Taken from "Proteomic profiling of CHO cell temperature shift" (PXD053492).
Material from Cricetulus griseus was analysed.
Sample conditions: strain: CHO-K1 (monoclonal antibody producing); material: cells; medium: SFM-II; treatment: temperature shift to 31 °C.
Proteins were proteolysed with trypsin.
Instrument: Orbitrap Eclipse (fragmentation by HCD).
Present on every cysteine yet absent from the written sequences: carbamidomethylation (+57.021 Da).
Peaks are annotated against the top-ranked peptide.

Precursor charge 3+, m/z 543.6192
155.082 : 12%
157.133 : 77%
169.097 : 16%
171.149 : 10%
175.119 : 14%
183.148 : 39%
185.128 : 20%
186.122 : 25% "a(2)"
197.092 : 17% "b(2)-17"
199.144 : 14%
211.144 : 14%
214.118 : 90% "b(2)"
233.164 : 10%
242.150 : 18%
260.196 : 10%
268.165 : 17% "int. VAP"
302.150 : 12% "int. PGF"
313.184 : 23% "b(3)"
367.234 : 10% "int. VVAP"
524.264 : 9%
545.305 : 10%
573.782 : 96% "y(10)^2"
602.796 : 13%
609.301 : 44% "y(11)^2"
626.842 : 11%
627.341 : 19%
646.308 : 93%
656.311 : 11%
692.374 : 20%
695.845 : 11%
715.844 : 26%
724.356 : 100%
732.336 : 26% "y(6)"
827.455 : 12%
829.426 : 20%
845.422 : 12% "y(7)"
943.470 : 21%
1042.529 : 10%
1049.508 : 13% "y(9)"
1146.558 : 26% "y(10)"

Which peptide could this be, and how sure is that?
VNVVAPGFIHTDMTK
Assignment confidence: 99%
Likely co-fragmented peptide: ALGVSNFNHFQIER, 3+, precursor 544.61. Ions: y(1) 175.119, b(2) 185.128, b(3) 242.150, y(4) 545.305, y(5) 692.374, y(6) 829.426, y(7) 943.470